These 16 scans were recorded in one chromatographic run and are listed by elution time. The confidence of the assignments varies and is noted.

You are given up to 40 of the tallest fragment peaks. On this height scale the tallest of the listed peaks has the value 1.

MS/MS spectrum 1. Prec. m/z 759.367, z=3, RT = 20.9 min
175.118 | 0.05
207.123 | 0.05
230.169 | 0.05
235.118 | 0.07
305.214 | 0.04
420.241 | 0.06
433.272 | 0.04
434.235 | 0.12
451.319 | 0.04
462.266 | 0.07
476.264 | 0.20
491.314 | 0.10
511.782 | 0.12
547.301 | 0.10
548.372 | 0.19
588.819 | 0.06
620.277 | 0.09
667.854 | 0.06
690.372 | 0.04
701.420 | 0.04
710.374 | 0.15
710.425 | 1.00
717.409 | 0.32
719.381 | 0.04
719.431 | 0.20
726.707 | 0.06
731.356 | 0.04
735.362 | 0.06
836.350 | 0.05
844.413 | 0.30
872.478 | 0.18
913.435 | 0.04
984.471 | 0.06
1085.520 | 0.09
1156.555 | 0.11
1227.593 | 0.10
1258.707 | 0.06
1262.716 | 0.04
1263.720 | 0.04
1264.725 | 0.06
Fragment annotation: y1 175.118, y4 434.235, y8 844.413, b2 491.314, b4 717.409, b6++ 476.264, b7++ 511.782, b8++ 547.301, y9-H3PO4 913.435, y10-H3PO4 984.471, y11-H3PO4 1085.520, y12-H3PO4 1156.555, y13-H3PO4 1227.593, y15-H3PO4++ 731.356, y16-NH3++ 836.350, b9-H2O++ 588.819, b11-H3PO4++ 667.854, prec-H3PO4+++ 726.707, int. PH-CO 207.123, int. PH 235.118, tag ion 305.214
Likeliest peptide: [+304.2071]-SVPEPHAATAS[+79.9663]PPTDGTTR
Match probability: 95%
Lower-ranked matches: [+304.2071]-SVPEPHAAT[+79.9663]ASPPTDGTTR, probability 5%
Source protein: Microtubule-associated protein 1A (MAP1A, P78559)

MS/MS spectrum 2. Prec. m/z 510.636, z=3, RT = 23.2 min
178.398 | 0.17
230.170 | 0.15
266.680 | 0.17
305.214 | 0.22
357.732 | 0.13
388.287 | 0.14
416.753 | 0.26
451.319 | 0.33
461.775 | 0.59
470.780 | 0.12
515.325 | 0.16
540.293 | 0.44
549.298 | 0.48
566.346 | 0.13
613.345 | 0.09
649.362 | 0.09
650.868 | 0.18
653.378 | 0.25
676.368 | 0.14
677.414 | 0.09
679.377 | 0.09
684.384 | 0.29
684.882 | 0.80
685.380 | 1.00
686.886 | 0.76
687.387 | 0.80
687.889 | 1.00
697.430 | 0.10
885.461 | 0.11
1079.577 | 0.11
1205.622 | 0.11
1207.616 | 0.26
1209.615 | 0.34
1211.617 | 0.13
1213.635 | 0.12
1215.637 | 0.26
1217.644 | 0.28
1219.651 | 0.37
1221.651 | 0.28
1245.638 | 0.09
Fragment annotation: y1 451.319, y2 566.346, y3 653.378, y5 885.461, b2++ 266.680, b4++ 357.732, b7 1079.577, b7++ 540.293, b2-NH3 515.325, b4-NH3 697.430, tag ion 305.214
Likeliest peptide: [+304.2071]-ARLS[-18.0106]YSDK[+304.2071]
Match probability: 90%
Source protein: Protein kinase C delta type (PRKCD, Q05655)

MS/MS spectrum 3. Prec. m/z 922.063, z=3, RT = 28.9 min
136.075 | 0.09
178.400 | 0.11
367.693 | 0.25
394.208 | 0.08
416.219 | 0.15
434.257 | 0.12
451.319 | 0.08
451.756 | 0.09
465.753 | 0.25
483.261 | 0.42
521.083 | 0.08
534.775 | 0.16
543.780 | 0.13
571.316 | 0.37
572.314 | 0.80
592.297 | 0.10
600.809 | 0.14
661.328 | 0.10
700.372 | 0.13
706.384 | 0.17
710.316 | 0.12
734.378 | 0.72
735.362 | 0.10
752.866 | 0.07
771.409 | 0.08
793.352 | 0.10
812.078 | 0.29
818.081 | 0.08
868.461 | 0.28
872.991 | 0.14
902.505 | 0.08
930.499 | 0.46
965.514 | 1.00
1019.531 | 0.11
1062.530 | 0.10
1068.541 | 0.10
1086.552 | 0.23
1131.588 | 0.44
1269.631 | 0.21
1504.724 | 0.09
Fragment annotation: y6 572.314, y7 700.372, y8 771.409, y9 868.461, y10 965.514, y10++ 483.261, b1 434.257, b2 571.316, b3 734.378, b3++ 367.693, b4++ 416.219, b5 930.499, b5++ 465.753, y12-H3PO4 1131.588, b7-H3PO4 1086.552, b7-H3PO4++ 543.780, a3 706.384, a5 902.505, int. PPAQ 394.208, imm. Y 136.075
Likeliest peptide: [+304.2071]-EHYPVSS[+79.9663]PSS[+79.9663]PS[+79.9663]PPAQPGGVSR
Match probability: 75%
Lower-ranked matches: [+304.2071]-EHYPVSS[+79.9663]PS[+79.9663]SPS[+79.9663]PPAQPGGVSR, probability 10%; [+304.2071]-EHYPVS[+79.9663]SPSS[+79.9663]PS[+79.9663]PPAQPGGVSR, probability 10%
Source protein: Ankyrin repeat domain-containing protein 17 (ANKRD17, O75179)

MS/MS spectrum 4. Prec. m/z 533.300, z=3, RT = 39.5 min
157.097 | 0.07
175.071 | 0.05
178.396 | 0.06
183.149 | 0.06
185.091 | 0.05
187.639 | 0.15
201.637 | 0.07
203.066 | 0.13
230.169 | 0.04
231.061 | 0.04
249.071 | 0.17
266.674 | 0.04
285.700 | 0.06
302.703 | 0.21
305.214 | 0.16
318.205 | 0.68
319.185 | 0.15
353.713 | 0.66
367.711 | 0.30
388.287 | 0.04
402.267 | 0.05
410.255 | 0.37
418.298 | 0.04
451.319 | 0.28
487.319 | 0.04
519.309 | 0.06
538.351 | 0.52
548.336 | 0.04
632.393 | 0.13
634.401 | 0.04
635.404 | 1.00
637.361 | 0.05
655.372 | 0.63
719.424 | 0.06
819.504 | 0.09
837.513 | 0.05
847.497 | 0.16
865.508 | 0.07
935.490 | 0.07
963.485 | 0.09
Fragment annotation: y1 451.319, y2 538.351, y3 635.404, y3++ 318.205, b1 402.267, b6 963.485, b4-H3PO4 655.372, b6-H3PO4 865.508, a6 935.490, int. PS-CO 157.097, int. PS 185.091, tag ion 305.214
Likeliest peptide: [+304.2071]-PPSS[+79.9663]PLPSK[+304.2071]
Match probability: 70%
Lower-ranked matches: [+304.2071]-PPS[+79.9663]SPLPSK[+304.2071], probability 25%
Source protein: Ubiquitin-associated protein 2-like (UBAP2L, Q14157)

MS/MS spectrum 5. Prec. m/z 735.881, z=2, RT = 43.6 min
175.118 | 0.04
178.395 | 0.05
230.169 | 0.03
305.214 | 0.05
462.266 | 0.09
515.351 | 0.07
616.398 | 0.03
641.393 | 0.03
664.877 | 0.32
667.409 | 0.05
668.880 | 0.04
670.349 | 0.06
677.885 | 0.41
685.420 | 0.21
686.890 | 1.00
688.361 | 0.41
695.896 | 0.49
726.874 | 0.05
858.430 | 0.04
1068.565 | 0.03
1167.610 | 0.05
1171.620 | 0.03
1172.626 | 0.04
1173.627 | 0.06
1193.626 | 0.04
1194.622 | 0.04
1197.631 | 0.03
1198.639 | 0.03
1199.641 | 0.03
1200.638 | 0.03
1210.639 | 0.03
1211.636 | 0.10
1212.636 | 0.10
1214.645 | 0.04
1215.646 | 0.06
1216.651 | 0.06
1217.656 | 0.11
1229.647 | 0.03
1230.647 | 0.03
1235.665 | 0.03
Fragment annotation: y1 175.118, y4 462.266, y6 688.361, b2 515.351, b3 616.398, y6-H2O 670.349, y8-H3PO4 858.430, b4-H3PO4 685.420, prec-H3PO4++ 686.890, prec-H2O++ 726.874, tag ion 305.214
Likeliest peptide: [+304.2071]-PLTS[+79.9663]PESLSR
Match probability: 65%
Lower-ranked matches: none of these, probability 35%

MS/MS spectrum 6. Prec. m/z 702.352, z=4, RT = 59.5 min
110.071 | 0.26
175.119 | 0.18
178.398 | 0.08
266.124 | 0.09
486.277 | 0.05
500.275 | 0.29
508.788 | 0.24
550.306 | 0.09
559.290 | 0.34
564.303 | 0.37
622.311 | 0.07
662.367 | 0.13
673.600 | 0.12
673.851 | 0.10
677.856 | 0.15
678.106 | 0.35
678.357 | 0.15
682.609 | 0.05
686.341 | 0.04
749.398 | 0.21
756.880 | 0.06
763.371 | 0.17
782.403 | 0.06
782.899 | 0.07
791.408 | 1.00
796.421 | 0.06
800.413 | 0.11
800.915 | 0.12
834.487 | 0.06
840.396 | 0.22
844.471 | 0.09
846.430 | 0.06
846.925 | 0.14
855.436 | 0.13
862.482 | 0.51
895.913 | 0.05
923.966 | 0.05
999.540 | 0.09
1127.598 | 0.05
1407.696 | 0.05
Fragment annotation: y1 175.119, y7 763.371, y10++ 559.290, y15++ 840.396, b3 662.367, b4 749.398, b5 862.482, b6 999.540, b6++ 500.275, b7 1127.598, b7++ 564.303, y12-H3PO4++ 622.311, y13-H3PO4++ 686.341, y15-H3PO4++ 791.408, y16-H3PO4++ 855.436, y16-NH3++ 895.913, y17-H3PO4++ 923.966, b5-H2O 844.471, b12-H3PO4++ 796.421, a5 834.487, prec-H3PO4++++ 677.856, int. HQ 266.124, imm. H 110.071, prec-H3PO4++++ isotope 678.106, prec-H3PO4++++ 2nd isotope 678.357
Likeliest peptide: [+304.2071]-LEDSLHQPLQGS[+79.9663]PTRPASAFDR
Match probability: 90%
Source protein: Microtubule organization protein AKNA (AKNA, Q7Z591)

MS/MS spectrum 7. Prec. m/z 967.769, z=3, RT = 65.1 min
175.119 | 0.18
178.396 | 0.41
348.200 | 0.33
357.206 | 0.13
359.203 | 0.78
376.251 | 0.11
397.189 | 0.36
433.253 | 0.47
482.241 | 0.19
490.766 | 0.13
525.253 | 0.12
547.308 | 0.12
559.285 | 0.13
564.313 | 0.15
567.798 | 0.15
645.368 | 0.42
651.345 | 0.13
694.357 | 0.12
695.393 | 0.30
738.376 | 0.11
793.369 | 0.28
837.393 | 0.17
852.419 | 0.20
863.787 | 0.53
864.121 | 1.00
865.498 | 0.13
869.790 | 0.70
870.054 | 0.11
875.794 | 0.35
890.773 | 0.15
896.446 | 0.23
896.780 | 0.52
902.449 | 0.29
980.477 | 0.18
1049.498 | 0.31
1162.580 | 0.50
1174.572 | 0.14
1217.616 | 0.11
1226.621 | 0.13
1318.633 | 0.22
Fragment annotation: y1 175.119, y3 359.203, y6 793.369, y6++ 397.189, y8++ 482.241, y12++ 694.357, b1 376.251, b3 564.313, b4 651.345, b5 738.376, b6 852.419, b7 980.477, y6-H3PO4 695.393, y6-H3PO4++ 348.200, y8-H3PO4 865.498, y8-H3PO4++ 433.253, y9-H3PO4++ 490.766, y10-H3PO4++ 547.308, y12-H3PO4++ 645.368, b8-H3PO4 1049.498, b9-H3PO4 1162.580
Likeliest peptide: [+304.2071]-AGMSSNQS[+79.9663]ISS[+79.9663]PVLDAVPRT[+79.9663]PSR
Match probability: 85%
Lower-ranked matches: [+304.2071]-AGMSSNQSIS[+79.9663]S[+79.9663]PVLDAVPRT[+79.9663]PSR, probability 5%; [+304.2071]-AGMSSNQS[+79.9663]IS[+79.9663]SPVLDAVPRT[+79.9663]PSR, probability 5%
Source protein: Serine/arginine repetitive matrix protein 2 (SRRM2, Q9UQ35)

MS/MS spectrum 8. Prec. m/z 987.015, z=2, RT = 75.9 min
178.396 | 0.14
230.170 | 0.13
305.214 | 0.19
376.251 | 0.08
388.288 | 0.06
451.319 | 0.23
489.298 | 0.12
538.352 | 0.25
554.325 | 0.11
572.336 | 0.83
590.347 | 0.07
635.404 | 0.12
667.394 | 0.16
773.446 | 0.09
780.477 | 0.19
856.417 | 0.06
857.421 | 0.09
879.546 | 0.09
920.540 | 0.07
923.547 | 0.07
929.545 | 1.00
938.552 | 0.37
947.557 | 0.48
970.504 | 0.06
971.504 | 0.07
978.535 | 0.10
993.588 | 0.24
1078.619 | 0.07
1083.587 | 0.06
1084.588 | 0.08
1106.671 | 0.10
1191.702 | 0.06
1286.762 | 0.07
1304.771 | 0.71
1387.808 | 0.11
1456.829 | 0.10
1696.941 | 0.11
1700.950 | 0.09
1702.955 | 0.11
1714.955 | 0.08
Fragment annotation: y1 451.319, y2 538.352, y3 635.404, b1 376.251, b5 856.417, tag ion 305.214, b5 isotope 857.421
Likeliest peptide: [+304.2071]-AAMYDIISS[+79.9663]PSK[+304.2071] isolated at M+2
Match probability: 45%
Lower-ranked matches: [+304.2071]-AAMYDIIS[+79.9663]SPSK[+304.2071] isolated at M+2, probability 25%; none of these, probability 30%

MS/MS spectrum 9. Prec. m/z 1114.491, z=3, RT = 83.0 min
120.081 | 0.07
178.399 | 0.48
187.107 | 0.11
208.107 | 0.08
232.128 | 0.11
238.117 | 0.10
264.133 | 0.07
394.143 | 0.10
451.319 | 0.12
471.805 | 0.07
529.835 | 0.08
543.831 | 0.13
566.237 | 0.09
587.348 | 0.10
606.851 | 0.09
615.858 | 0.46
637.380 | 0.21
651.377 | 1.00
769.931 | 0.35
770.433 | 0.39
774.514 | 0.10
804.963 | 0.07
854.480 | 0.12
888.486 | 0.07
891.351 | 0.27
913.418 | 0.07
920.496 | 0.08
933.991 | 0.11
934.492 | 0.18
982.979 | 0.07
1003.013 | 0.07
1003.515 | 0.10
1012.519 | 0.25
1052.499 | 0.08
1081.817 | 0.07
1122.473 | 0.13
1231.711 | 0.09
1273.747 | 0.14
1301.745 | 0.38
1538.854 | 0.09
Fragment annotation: y2 232.128, y10 1122.473, b4 774.514, b6++ 471.805, b8++ 543.831, b9++ 587.348, b10++ 615.858, b11 1301.745, b11++ 651.377, b17++ 982.979, b10-H2O++ 606.851, b14-H3PO4 1538.854, b14-H3PO4++ 769.931, b17-H3PO4++ 933.991, a11 1273.747, int. FMD 394.143, imm. F 120.081, b14-H3PO4++ isotope 770.433, b17-H3PO4++ isotope 934.492
Likeliest peptide: [+304.2071]-RLLSPAGSSGAPAS[+79.9663]PAC[+57.0215]SS[+79.9663]PPSSEFMDVN isolated at M+1
Match probability: 70%
Lower-ranked matches: [+304.2071]-RLLSPAGSSGAPAS[+79.9663]PAC[+57.0215]S[+79.9663]SPPSSEFMDVN isolated at M+1, probability 15%; none of these, probability 15%
Source protein: Ubiquitin carboxyl-terminal hydrolase 11 (USP11, P51784)

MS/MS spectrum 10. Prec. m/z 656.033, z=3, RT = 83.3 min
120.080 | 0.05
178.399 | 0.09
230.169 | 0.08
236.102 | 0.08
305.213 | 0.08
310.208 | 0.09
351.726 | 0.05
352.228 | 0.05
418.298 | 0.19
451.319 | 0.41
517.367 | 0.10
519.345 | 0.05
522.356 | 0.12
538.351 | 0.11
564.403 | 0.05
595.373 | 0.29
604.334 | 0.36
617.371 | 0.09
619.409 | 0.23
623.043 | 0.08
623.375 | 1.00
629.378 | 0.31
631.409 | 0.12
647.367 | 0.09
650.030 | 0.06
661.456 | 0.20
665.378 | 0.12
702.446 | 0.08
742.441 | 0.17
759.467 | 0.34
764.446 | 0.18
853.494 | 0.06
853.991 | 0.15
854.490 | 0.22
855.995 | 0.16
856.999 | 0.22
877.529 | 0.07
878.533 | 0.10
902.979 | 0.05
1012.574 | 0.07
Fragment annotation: y1 451.319, y2 538.351, y3 595.373, y4 742.441, b1 418.298, b2 517.367, b3 631.409, b4 759.467, b7-H3PO4 1012.574, imm. F 120.080, tag ion 305.213
Likeliest peptide: [+304.2071]-IVNQPS[+79.9663]SLFGSK[+304.2071] isolated at M+1
Match probability: 50%
Lower-ranked matches: [+304.2071]-IVNQPSS[+79.9663]LFGSK[+304.2071] isolated at M+1, probability 40%
Source protein: E3 ubiquitin-protein ligase HUWE1 (HUWE1, Q7Z6Z7)

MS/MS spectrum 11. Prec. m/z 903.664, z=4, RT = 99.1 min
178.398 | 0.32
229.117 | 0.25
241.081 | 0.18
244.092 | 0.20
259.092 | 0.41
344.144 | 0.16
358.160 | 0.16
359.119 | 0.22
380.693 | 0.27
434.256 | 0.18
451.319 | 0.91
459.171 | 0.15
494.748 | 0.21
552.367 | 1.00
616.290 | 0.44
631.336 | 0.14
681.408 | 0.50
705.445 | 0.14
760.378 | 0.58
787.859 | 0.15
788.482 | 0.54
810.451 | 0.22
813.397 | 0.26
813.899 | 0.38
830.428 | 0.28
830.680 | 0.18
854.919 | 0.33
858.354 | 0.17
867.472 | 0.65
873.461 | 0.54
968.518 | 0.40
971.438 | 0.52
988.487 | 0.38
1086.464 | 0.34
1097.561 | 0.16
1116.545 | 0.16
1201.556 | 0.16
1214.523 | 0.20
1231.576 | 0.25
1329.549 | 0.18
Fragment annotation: y10 1201.556, y14++ 813.397, y21++ 1231.576, b4 705.445, y15-H3PO4++ 854.919, b5-H3PO4 788.482, y14++ isotope 813.899
Likeliest peptide: [+304.2071]-TVSLT[+79.9663]PS[+79.9663]PTTQVET[+79.9663]PDLVDHDNTSPLFR
Match probability: 40%
Lower-ranked matches: [+304.2071]-HPPVVINAADDDEDDDDQFSEEGDETK[+304.2071] isolated at M+1, probability 5%; none of these, probability 55%

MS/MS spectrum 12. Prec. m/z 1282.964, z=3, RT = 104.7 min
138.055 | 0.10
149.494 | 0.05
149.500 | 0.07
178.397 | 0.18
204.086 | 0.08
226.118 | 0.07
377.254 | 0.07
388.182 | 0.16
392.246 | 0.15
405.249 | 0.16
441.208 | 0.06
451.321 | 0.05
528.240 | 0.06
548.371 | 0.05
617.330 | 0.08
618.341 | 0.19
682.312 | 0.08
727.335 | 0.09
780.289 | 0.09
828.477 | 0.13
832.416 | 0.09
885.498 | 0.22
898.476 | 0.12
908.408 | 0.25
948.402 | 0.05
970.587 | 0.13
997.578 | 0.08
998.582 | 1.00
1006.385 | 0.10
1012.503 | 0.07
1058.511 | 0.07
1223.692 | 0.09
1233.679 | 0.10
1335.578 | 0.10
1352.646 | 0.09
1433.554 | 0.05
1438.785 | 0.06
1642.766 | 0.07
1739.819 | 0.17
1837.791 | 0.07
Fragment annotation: y4 388.182, y8 780.289, y10 1006.385, y15 1433.554, y19 1837.791, b1 392.246, b3 618.341, b5 828.477, b6 885.498, b7 998.582, b9 1223.692, b11 1438.785, y6-H3PO4 528.240, y8-H3PO4 682.312, y10-H3PO4 908.408, y15-H3PO4 1335.578, y18-H3PO4 1642.766, y19-H3PO4 1739.819, a7 970.587, int. PQ 226.118, int. PPPI 405.249, int. PQSQ 441.208, int. PPPIPN[+0.9840] 617.330
Likeliest peptide: [+304.2071]-SPEPLGLPQSQSAQALTPPPIPN[+0.9840]GSAPEGPAS[+79.9663]PGSQ
Match probability: 90%
Source protein: Serine/threonine-protein phosphatase 6 regulatory subunit 1 (PPP6R1, Q9UPN7)

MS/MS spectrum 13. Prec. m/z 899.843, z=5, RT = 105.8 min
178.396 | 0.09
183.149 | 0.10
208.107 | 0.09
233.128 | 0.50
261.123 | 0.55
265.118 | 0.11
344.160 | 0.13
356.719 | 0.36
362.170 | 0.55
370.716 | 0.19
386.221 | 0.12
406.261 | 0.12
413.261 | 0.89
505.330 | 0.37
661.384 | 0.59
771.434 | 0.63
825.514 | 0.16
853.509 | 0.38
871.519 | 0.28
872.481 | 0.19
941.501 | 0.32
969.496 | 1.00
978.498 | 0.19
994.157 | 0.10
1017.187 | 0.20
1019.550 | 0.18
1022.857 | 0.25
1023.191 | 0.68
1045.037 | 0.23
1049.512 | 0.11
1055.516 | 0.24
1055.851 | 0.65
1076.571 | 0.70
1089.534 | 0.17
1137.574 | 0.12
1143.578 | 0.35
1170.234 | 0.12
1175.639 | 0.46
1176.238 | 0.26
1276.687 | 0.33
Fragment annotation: y7 771.434, y7++ 386.221, y8 872.481, y9 1019.550, y10 1076.571, y11 1175.639, y12 1276.687, y20++ 1045.037, y28+++ 994.157, y30+++ 1055.516, b1 406.261, b2 505.330, b6 969.496, b4-H3PO4 661.384, b6-H3PO4 871.519, a6 941.501, int. PY-CO 233.128, int. PY 261.123, int. YT 265.118, int. PYT-H2O 344.160, int. PYT 362.170, y30+++ isotope 1055.851
Likeliest peptide: [+304.2071]-TVSS[+79.9663]PIPYTPSPSSSRPIS[+79.9663]PGLSYASHTVGFTPPTSLTR isolated at M+1
Match probability: 25%
Lower-ranked matches: [+304.2071]-TVSS[+79.9663]PIPYTPS[+79.9663]PSSSRPISPGLSYASHTVGFTPPTSLTR isolated at M+1, probability 20%; [+304.2071]-TVSS[+79.9663]PIPYT[+79.9663]PSPSSSRPISPGLSYASHTVGFTPPTSLTR isolated at M+1, probability 15%; [+304.2071]-TVSS[+79.9663]PIPYTPSPSSS[+79.9663]RPISPGLSYASHTVGFTPPTSLTR isolated at M+1, probability 5%; none of these, probability 35%

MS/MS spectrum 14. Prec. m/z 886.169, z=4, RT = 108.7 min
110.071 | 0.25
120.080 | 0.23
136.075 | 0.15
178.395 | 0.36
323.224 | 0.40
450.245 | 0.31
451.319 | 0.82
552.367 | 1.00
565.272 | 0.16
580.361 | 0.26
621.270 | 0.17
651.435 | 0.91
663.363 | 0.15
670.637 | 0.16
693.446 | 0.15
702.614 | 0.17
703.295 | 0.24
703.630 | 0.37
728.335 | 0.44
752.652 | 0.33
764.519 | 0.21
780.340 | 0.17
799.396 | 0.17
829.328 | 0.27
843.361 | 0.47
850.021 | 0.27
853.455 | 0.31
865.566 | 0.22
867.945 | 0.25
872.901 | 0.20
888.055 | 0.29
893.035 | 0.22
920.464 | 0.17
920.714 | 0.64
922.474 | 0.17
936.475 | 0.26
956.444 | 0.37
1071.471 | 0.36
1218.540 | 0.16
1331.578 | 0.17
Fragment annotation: y1 451.319, y2 552.367, y3 651.435, y4 764.519, y5 865.566, b7++ 621.270, b11++ 829.328, b15+++ 703.295, b11-H3PO4++ 780.340, imm. H 110.071, imm. F 120.080, imm. Y 136.075, b15+++ isotope 703.630
Likeliest peptide: [+304.2071]-RGS[+79.9663]MFYDEDGDLAHEFYEETIVTK[+304.2071] isolated at M+1
Match probability: 80%
Lower-ranked matches: [+304.2071]-RGSMFY[+79.9663]DEDGDLAHEFYEETIVTK[+304.2071] isolated at M+1, probability 5%
Source protein: Tumor suppressor candidate 2 (TUSC2, O75896)

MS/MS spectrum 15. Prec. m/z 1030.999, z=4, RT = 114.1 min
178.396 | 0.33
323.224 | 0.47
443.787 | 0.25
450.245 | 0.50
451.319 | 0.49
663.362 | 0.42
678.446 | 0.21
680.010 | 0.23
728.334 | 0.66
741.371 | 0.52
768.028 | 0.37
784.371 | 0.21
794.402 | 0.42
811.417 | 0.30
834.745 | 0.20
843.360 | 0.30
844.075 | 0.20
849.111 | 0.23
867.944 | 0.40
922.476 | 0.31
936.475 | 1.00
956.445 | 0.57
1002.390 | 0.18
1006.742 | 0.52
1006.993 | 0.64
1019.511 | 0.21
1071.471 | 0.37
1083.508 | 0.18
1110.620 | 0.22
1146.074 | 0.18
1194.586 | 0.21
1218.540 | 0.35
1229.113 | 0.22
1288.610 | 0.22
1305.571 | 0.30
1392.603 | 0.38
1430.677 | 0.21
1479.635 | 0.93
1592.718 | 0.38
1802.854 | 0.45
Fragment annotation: y1 451.319, y3 678.446, y7 1110.620
Likeliest peptide: [+304.2071]-Y[+79.9663]RTSGS[+79.9663]DEEQEGAGAINQNVALAIAGNNFNLK[+304.2071] isolated at M+1
Match probability: 20%
Lower-ranked matches: [+304.2071]-Y[+79.9663]RTS[+79.9663]GSDEEQEGAGAINQNVALAIAGNNFNLK[+304.2071] isolated at M+1, probability 15%; [+304.2071]-YRTS[+79.9663]GS[+79.9663]DEEQEGAGAINQNVALAIAGNNFNLK[+304.2071] isolated at M+1, probability 10%; [+304.2071]-Y[+79.9663]RT[+79.9663]SGSDEEQEGAGAINQNVALAIAGNNFNLK[+304.2071] isolated at M+1, probability 5%; none of these, probability 50%

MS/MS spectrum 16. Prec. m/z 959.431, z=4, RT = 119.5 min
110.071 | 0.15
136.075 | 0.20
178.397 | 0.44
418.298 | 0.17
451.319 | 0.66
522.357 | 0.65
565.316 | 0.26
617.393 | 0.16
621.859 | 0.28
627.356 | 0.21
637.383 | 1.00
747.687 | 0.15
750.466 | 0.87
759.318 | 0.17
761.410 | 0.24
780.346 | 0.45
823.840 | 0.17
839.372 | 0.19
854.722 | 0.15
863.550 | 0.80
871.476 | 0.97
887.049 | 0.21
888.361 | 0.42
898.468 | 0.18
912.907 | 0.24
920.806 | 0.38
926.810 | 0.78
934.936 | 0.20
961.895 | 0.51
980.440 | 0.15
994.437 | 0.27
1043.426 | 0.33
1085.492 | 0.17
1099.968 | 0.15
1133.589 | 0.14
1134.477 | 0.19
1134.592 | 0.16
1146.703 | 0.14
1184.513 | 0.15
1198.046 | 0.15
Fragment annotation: y1 451.319, y2 522.357, y3 637.383, y4 750.466, y5 863.550, y8 1146.703, b4 761.410, b5 898.468, b10++ 759.318, b11++ 823.840, b12++ 888.361, b13++ 961.895, b14++ 1043.426, b15++ 1099.968, b7-H2O 1184.513, b12-H3PO4++ 839.372, b13-H3PO4++ 912.907, b14-H3PO4++ 994.437, b16-H3PO4++ 1134.477, prec-H3PO4++++ 934.936, imm. H 110.071, imm. Y 136.075
Likeliest peptide: [+304.2071]-NINDHHS[+79.9663]EADEEFYLS[+79.9663]VGS[+79.9663]PSVLLDAK[+304.2071]
Match probability: 90%
Source protein: Centromere protein C (CENPC, Q03188)

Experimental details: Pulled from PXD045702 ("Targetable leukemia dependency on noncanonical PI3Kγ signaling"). Taxon: Homo sapiens. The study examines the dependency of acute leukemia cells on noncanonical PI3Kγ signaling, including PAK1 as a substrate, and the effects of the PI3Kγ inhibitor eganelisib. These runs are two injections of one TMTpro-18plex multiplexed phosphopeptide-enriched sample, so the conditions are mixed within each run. Sample details: extract: phosphopeptide enrichment (Fe-NTA). For digestion, trypsin was used. The peptide ions were fragmented by HCD; the mass spectrometer was Orbitrap Fusion Lumos.